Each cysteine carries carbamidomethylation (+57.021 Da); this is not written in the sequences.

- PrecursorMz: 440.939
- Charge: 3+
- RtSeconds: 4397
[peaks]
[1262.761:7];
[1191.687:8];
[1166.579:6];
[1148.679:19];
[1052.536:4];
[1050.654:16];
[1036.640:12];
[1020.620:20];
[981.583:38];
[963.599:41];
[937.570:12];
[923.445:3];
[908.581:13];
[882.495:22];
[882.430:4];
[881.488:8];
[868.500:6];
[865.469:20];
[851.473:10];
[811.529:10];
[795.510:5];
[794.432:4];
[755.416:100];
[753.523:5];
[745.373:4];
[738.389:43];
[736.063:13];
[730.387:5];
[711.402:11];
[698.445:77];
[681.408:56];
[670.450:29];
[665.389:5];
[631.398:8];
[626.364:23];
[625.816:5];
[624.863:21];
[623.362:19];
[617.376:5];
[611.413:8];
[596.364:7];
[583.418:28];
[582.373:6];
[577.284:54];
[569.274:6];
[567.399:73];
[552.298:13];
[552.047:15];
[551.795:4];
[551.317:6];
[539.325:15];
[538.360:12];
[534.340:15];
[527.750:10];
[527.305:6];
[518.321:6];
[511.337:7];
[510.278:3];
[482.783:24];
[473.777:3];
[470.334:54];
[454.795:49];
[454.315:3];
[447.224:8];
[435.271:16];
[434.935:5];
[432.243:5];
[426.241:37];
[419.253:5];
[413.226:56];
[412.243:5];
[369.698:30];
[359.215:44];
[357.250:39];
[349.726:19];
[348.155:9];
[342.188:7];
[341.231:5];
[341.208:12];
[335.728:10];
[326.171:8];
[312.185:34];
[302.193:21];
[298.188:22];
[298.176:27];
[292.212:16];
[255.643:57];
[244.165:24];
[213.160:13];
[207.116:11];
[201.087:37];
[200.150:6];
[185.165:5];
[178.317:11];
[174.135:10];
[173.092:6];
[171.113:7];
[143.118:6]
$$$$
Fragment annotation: y2 +PK 244.165, y3 +L 357.250, y4 +I 470.334, y5 +I 583.418, y5++ 292.212, y6 +D 698.445, y6++ 349.726, y7 +L 811.529, y8 +P 908.581, y8++ 454.795, y10 +GA 1036.640, z3 +LPK 341.231, z4 +I 454.315, z5 +I 567.399, z7 +LD 795.510, z9 +AP 963.599, z10 +G 1020.620, z11 +Q 1148.679, b3 +RQG 342.188, b4 +A 413.226, b4++ 207.116, b5 +P 510.278, b5++ 255.643, b6 +L 623.362, b6++ 312.185, b7 +D 738.389, b7++ 369.698, b8 +I 851.473, b8++ 426.241, b9++ +I 482.783, b10++ +L 539.325, c1 +R 174.135, c2 +Q 302.193, c3 +G 359.215, c5 +AP 527.305, c7 +LD 755.416, c8 +I 868.500, c9 +I 981.583, c11++ +LP 596.364, b9-H2O++ 473.777, precursor-H2O+++ 434.935, internal-PLD 326.171
Proposed peptide: RQGAPLDIILPK (0.99)
Formula: C60H105N17O16
Bond coverage: 11 of 11
Order not shown by the fragments: none

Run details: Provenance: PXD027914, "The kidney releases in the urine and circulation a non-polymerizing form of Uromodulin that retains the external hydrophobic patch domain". For digestion, trypsin was used. Ions fragmented via EThcD.